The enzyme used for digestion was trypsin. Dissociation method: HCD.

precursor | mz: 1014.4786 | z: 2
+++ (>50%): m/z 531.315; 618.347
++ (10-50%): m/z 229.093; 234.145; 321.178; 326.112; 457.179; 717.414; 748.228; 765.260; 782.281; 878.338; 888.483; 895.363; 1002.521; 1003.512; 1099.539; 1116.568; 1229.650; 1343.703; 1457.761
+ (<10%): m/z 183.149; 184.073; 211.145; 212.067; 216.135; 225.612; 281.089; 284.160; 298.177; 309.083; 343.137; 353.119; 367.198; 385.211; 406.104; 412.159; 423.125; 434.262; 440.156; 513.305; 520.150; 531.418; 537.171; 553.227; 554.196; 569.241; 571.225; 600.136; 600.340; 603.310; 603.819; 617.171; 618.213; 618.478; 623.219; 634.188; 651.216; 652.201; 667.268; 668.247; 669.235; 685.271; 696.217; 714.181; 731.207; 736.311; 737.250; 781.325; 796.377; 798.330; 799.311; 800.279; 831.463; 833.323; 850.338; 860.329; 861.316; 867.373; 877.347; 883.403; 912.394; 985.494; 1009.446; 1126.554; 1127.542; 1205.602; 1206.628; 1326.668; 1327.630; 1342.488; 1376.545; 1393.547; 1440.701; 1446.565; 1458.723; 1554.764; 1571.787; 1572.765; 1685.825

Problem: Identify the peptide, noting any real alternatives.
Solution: NNNNNNNINNGNVSPLSSK, 0.99

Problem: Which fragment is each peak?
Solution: y2 234.15; y3 321.18; y4 434.26; y5 531.32; y6 618.35; y7 717.41; y8 831.46; y9 888.48; y10 1002.52; y11 1116.57; y12 1229.65; y13 1343.70; y15 1571.79; y16 1685.83; b2 229.09; b3 343.14; b4 457.18; b5 571.23; b6 685.27; b7 799.31; b8 912.39; y2-H2O 216.14; y5-H2O 513.31; y6-H2O 600.34; y10-NH3 985.49; y11-NH3 1099.54; y13-NH3 1326.67; y14-NH3 1440.70; y15-NH3 1554.76; b2-NH3 212.07; b3-NH3 326.11; b4-NH3 440.16; b5-NH3 554.20; b6-NH3 668.25; b7-NH3 782.28; b8-NH3 895.36; int PL-CO 183.15; int PL 211.15; int VSP 284.16; int SPL 298.18; int SPLS 385.21

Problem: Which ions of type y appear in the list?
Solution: y2, y3, y4, y5, y6, y7, y8, y9, y10, y11, y12, y13, y15 and y16.

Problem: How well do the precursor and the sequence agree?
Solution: The calculated m/z equals 1014.4781; accordingly, the error equals +0.5 ppm.